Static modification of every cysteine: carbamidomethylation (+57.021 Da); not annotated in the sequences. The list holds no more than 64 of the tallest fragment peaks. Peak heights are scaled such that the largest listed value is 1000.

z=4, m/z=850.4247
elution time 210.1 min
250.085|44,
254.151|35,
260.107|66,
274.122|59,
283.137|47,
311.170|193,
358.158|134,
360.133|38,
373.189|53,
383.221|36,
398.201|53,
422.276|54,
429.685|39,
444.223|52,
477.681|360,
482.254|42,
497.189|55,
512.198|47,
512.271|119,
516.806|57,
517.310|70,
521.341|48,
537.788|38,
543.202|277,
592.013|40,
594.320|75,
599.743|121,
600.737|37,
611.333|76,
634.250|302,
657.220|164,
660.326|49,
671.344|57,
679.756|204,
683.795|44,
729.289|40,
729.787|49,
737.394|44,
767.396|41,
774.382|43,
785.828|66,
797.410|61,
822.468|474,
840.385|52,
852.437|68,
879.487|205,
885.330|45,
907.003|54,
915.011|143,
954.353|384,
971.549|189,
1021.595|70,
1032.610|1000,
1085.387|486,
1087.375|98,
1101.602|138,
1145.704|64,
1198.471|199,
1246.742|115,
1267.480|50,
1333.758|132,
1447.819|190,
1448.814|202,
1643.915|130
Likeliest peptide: CAQHCPEAMICVIANPVNSTIPITAEVFKK (prob. 99%)
Formula: C147H240N40O44S4
Error: +1.2 ppm
Explained intensity: 78%
Backbone bonds with an ion: 19 of 29
Species: Homo sapiens
Measured neutral mass: 3397.670 Da
Stretches of unproven order: C1-Q3, P6-A8, P16-V17, P22-I23, T24-E26, F28-K30
Peak annotations:
mz,ion
260.107,internal CV
274.122,internal IC
283.137,internal ANP
311.170,internal NPV
360.133,b3
373.189,internal ICV
398.201,internal PVNS
422.276,y3
444.223,internal CVIA
477.681,b8++
497.189,b4
512.271,internal PITAE
516.806,y9++
517.310,y9++ iso1
521.341,y4
543.202,b9++
599.743,b10++
611.333,internal PITAEV
657.220,b5
679.756,b11++
729.289,b12++
729.787,b12++ iso1
785.828,b13++
822.468,y7
879.487,y16++
915.011,y17++
954.353,b8
971.549,y18++
1032.610,y9
1085.387,b9
1145.704,y10
1198.471,b10
1246.742,y11
1333.758,y12
1447.819,y13
1448.814,y13 iso1
1643.915,y15

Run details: This one is from Homo sapiens. Recorded for this sample: strain: K562; treatment: none (nuclear proteome); extract: nuclear extract, FASP digest; method: label-free, UPS2 spike-in. Tandem mass spectra were obtained by HCD.